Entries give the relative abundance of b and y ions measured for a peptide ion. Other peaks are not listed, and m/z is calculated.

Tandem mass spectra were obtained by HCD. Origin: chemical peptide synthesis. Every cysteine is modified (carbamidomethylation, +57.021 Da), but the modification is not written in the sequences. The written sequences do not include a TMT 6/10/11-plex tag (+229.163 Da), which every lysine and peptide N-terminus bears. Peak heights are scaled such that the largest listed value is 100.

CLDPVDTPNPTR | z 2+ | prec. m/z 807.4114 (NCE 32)
175.119 = 8 (y_1)
373.219 = 5 (y_3)
390.201 = 19 (b_1)
503.285 = 10 (b_2)
584.315 = 8 (y_5)
618.312 = 100 (b_3)
685.363 = 73 (y_6)
715.365 = 1 (b_4)
800.390 = 3 (y_7)
814.433 = 5 (b_5)
929.460 = 46 (b_6)
996.511 = 80 (y_9)
1030.508 = 8 (b_7)
1111.538 = 6 (y_10)
1224.622 = 7 (y_11)
1241.603 = 4 (b_9)
1439.704 = 3 (b_11)

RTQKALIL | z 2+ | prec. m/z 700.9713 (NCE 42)
132.102 = 3 (y_1)
245.186 = 7 (y_2)
386.271 = 33 (b_1)
486.821 = 28 (b_4²⁺)
487.319 = 26 (b_2)
508.339 = 79 (y_7²⁺)
522.340 = 87 (b_5²⁺)
578.882 = 100 (b_6²⁺)
615.378 = 21 (b_3)
635.424 = 23 (b_7²⁺)
786.565 = 7 (y_5)
914.624 = 5 (y_6)
972.635 = 10 (b_4)
1015.671 = 14 (y_7)
1043.673 = 6 (b_5)
1156.757 = 5 (b_6)

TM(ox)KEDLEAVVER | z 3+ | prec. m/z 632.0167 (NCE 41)
175.119 = 100 (y_1)
304.162 = 6 (y_2)
331.218 = 16 (b_1)
403.230 = 10 (y_3)
502.298 = 7 (y_4)
540.294 = 28 (b_5²⁺)
573.336 = 44 (y_5)
596.836 = 4 (b_6²⁺)
661.357 = 29 (b_7²⁺)
696.876 = 28 (b_8²⁺)
702.378 = 13 (y_6)
708.898 = 12 (y_10²⁺)
746.410 = 7 (b_9²⁺)
815.462 = 73 (y_7)
860.466 = 9 (b_11²⁺)
930.489 = 15 (y_8)
1059.532 = 12 (y_9)

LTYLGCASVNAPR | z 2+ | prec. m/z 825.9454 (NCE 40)
175.119 = 43 (y_1)
272.172 = 59 (y_2)
343.209 = 27 (y_3)
343.254 = 100 (b_1)
444.302 = 77 (b_2)
457.252 = 15 (y_4)
466.224 = 4 (y_9²⁺)
556.320 = 11 (y_5)
607.365 = 85 (b_3)
643.352 = 13 (y_6)
714.389 = 15 (y_7)
720.449 = 50 (b_4)
777.471 = 42 (b_5)
874.420 = 9 (y_8)
931.441 = 47 (y_9)
937.501 = 29 (b_6)
1008.539 = 19 (b_7)
1044.526 = 27 (y_10)
1095.571 = 24 (b_8)
1194.639 = 2 (b_9)
1207.589 = 29 (y_11)
1308.636 = 38 (y_12)

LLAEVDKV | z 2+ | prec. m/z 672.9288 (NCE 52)
343.254 = 100 (b_1)
456.338 = 46 (b_2)
475.344 = 23 (y_2)
527.375 = 28 (b_3)
590.371 = 5 (y_3)
656.418 = 19 (b_4)
689.440 = 2 (y_4)
755.486 = 2 (b_5)
818.482 = 1 (y_5)
870.513 = 3 (b_6)

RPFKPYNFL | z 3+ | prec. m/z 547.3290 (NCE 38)
132.102 = 23 (y_1)
193.639 = 17 (b_1²⁺)
279.170 = 37 (y_2)
315.700 = 3 (b_3²⁺)
386.271 = 27 (b_1)
393.213 = 3 (y_3)
542.855 = 6 (b_5²⁺)
624.387 = 24 (b_6²⁺)
630.393 = 8 (b_3)
653.329 = 13 (y_5)
681.408 = 100 (b_7²⁺)
754.943 = 9 (b_8²⁺)
1254.708 = 3 (y_8)

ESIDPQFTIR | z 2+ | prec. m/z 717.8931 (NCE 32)
175.119 = 10 (y_1)
288.203 = 1 (y_2)
359.213 = 6 (b_1)
446.245 = 3 (b_2)
559.329 = 4 (b_3)
674.356 = 80 (b_4)
761.430 = 100 (y_6)
771.409 = 1 (b_5)
876.457 = 2 (y_7)
899.467 = 5 (b_6)
989.541 = 2 (y_8)
1046.536 = 3 (b_7)
1076.573 = 6 (y_9)
1147.583 = 3 (b_8)
1260.667 = 3 (b_9)

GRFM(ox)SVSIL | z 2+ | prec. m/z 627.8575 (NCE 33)
132.102 = 14 (y_1)
245.186 = 26 (y_2)
332.218 = 4 (y_3)
369.202 = 8 (b_4²⁺)
412.718 = 14 (b_5²⁺)
443.293 = 6 (b_2)
462.252 = 22 (b_6²⁺)
505.768 = 100 (b_7²⁺)
562.310 = 82 (b_8²⁺)
590.361 = 2 (b_3)
923.497 = 6 (b_6)
1010.529 = 16 (b_7)
1123.613 = 3 (b_8)

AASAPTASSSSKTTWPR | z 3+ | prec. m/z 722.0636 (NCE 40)
175.119 = 25 (y_1)
272.172 = 33 (y_2)
301.207 = 56 (b_1)
372.244 = 45 (b_2)
458.251 = 14 (y_3)
459.276 = 70 (b_3)
509.306 = 5 (y_6²⁺)
530.314 = 100 (b_4)
559.299 = 9 (y_4)
660.346 = 6 (y_5)
728.414 = 14 (b_6)
752.922 = 8 (b_12²⁺)
799.451 = 13 (b_7)
803.446 = 9 (b_13²⁺)
817.939 = 51 (y_13²⁺)
853.457 = 9 (y_14²⁺)
853.970 = 16 (b_14²⁺)
886.483 = 21 (b_8)
896.973 = 7 (y_15²⁺)
932.492 = 7 (y_16²⁺)
973.515 = 7 (b_9)
1634.870 = 11 (y_13)

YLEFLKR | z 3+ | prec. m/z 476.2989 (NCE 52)
175.119 = 83 (y_1)
266.692 = 1 (y_2²⁺)
393.234 = 100 (b_1)
396.768 = 3 (y_4²⁺)
461.290 = 2 (y_5²⁺)
506.318 = 39 (b_2)
635.360 = 38 (b_3)
782.429 = 5 (b_4)

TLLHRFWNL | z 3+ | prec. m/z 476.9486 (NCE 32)
132.102 = 21 (y_1)
246.145 = 5 (y_2)
331.218 = 13 (b_1)
347.726 = 4 (b_4²⁺)
425.777 = 35 (b_5²⁺)
436.730 = 4 (y_6²⁺)
444.302 = 45 (b_2)
499.311 = 28 (b_6²⁺)
557.386 = 27 (b_3)
592.351 = 37 (b_7²⁺)
649.372 = 100 (b_8²⁺)
694.445 = 3 (b_4)
735.394 = 8 (y_5)
872.453 = 7 (y_6)